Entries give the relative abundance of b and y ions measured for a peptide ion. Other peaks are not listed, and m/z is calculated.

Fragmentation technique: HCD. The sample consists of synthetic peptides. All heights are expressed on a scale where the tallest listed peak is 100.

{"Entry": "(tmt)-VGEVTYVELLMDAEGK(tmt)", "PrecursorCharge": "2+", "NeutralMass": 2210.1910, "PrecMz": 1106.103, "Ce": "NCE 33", "msms": {"329.239": [6, "b1"], "376.276": [6, "y1"], "386.260": [2, "b2"], "433.297": [13, "y2"], "515.303": [14, "b3"], "562.340": [4, "y3"], "614.371": [8, "b4"], "633.377": [16, "y4"], "715.419": [7, "b5"], "748.404": [6, "y5"], "878.482": [7, "b6"], "879.444": [8, "y6"], "977.551": [6, "b7"], "992.528": [5, "y7"], "1105.612": [4, "y8"], "1106.593": [100, "b8"], "1219.677": [6, "b9"], "1234.655": [4, "y9"], "1333.724": [5, "y10"], "1496.787": [2, "y11"], "1578.829": [2, "b12"], "1597.834": [1, "y12"]}}

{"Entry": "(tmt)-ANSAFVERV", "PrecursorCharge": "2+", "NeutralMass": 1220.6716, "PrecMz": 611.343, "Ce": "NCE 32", "msms": {"118.086": [3, "y1"], "274.187": [65, "y2"], "301.207": [33, "b1"], "360.706": [8, "y6++"], "403.230": [7, "y3"], "415.250": [18, "b2"], "502.282": [15, "b3"], "552.804": [100, "b8++"], "573.319": [58, "b4"], "649.367": [9, "y5"], "720.404": [88, "y6"], "807.436": [13, "y7"], "819.456": [46, "b6"], "921.479": [23, "y8"], "948.499": [47, "b7"]}}

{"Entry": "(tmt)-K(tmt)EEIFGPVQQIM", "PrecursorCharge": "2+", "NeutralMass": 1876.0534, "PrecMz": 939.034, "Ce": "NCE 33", "msms": {"150.058": [13, "y1"], "263.142": [10, "y2"], "391.201": [5, "y3"], "519.260": [3, "y4"], "581.847": [65, "b6++"], "587.428": [11, "b1"], "630.374": [29, "b7++"], "679.908": [72, "b8++"], "715.381": [3, "y6"], "716.471": [8, "b2"], "743.937": [100, "b9++"], "772.402": [2, "y7"], "807.966": [80, "b10++"], "845.513": [26, "b3"], "864.508": [12, "b11++"], "919.471": [1, "y8"], "958.597": [25, "b4"], "1105.666": [25, "b5"], "1162.687": [24, "b6"], "1259.740": [2, "b7"], "1358.808": [13, "b8"], "1486.867": [5, "b9"]}}

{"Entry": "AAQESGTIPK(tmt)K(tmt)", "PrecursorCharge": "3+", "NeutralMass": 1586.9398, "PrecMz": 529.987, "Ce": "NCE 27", "msms": {"143.081": [9, "b2"], "271.140": [12, "b3"], "376.276": [11, "y1"], "400.183": [11, "b4"], "415.797": [100, "y3++"], "472.339": [18, "y4++"], "487.215": [5, "b5"], "522.863": [14, "y5++"], "551.373": [63, "y6++"], "594.889": [84, "y7++"], "659.411": [80, "y8++"], "723.440": [11, "y9++"]}}

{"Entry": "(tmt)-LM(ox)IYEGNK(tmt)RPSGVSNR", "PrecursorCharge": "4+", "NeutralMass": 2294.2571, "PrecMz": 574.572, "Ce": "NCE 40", "msms": {"175.119": [73, "y1"], "343.254": [54, "b1"], "358.688": [12, "y7++"], "376.194": [15, "y3"], "410.581": [4, "y9+++"], "436.738": [4, "y8++"], "448.595": [8, "y10+++"], "467.602": [85, "y11+++"], "475.262": [8, "y4"], "490.290": [27, "b2"], "510.616": [4, "y12+++"], "532.284": [19, "y5"], "564.971": [8, "y13+++"], "602.666": [19, "y14+++"], "603.374": [19, "b3"], "619.316": [23, "y6"], "672.389": [8, "y10++"], "700.900": [15, "y11++"], "716.369": [100, "y7"], "765.421": [12, "y12++"], "766.437": [8, "b4"], "846.953": [19, "y13++"], "895.480": [12, "b5"], "903.495": [8, "y14++"], "952.501": [15, "b6"]}}

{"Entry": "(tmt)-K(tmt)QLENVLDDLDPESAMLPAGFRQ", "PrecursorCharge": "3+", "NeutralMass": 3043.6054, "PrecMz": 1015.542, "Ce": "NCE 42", "msms": {"147.076": [4, "y1"], "294.218": [5, "b1++"], "303.178": [4, "y2"], "338.182": [1, "y6++"], "358.247": [16, "b2++"], "414.789": [12, "b3++"], "450.246": [3, "y3"], "479.310": [45, "b4++"], "507.267": [5, "y4"], "536.332": [100, "b5++"], "578.305": [4, "y5"], "585.866": [26, "b6++"], "587.428": [15, "b1"], "642.408": [8, "b7++"], "675.357": [39, "y6"], "699.922": [17, "b8++"], "715.487": [11, "b2"], "757.435": [28, "b9++"], "788.441": [10, "y7"], "813.977": [1, "b10++"], "828.571": [5, "b3"], "871.490": [9, "b11++"], "919.482": [7, "y8"], "957.613": [7, "b4"], "990.519": [5, "y9"], "1071.656": [14, "b5"], "1077.551": [12, "y10"], "1170.725": [4, "b6"], "1206.594": [4, "y11"], "1303.646": [26, "y12"], "1398.836": [1, "b8"], "1513.863": [2, "b9"]}}

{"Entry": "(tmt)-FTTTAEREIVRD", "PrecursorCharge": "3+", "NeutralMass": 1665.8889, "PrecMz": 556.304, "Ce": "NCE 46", "msms": {"134.045": [37, "y1"], "290.146": [47, "y2"], "377.239": [84, "b1"], "389.214": [42, "y3"], "394.225": [28, "y6++"], "478.286": [81, "b2"], "502.298": [67, "y4"], "518.785": [44, "b7++"], "579.334": [86, "b3"], "583.306": [100, "b8++"], "631.341": [88, "y5"], "639.848": [47, "b9++"], "645.836": [21, "y11++"], "680.382": [84, "b4"], "689.382": [51, "b10++"], "751.419": [51, "b5"], "880.461": [21, "b6"]}}